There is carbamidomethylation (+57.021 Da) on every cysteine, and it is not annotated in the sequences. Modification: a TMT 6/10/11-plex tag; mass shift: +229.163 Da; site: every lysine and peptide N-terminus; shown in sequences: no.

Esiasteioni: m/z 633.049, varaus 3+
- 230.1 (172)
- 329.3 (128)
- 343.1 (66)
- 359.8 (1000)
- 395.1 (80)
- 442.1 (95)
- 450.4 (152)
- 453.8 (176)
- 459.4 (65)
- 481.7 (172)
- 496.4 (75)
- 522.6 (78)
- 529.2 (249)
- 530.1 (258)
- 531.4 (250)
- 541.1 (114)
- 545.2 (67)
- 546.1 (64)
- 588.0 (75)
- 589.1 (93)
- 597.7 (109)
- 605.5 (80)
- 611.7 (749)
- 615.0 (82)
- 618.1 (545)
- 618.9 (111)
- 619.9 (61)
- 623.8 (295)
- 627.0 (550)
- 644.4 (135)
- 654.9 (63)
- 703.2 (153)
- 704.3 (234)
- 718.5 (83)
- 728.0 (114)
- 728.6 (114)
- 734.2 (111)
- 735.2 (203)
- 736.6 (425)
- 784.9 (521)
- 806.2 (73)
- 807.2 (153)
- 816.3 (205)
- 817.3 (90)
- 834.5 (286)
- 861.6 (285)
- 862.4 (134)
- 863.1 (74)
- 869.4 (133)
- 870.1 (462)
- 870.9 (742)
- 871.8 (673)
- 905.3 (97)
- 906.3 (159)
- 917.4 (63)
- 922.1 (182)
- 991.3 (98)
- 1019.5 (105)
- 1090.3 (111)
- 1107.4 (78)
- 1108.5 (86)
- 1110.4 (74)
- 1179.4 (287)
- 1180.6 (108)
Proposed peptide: VLFNITFDSVKR - very strong
Modifications: only the fixed ones; Calculated monoisotopic mass: 1896.1239 Da; Intensity explained: 23%; Bond coverage: 6 of 11; Protein match: Chaperone Ric-8A (Ric8a, Q3TIR3); Residues: 226-237; Precursor neutral mass: 1896.125 Da; Residues whose order the peaks leave open: I5-T6, F7-D8, S9-R12
Explained peaks: 329.3 b1 | 359.8 y4^2 | 442.1 b2 | 450.4 b6-18^2 | 459.4 b6^2 | 597.7 y8^2 | 627.0 precursor-18^3 | 654.9 y9^2 | 718.5 y4 | 728.6 y10^2 | 784.9 y11^2 | 917.4 b6

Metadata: Source species: Mus musculus. Enzyme used for proteolysis: trypsin. Precursor fragmentation: CID. MS2 resolution: low (0.5 m/z tolerance).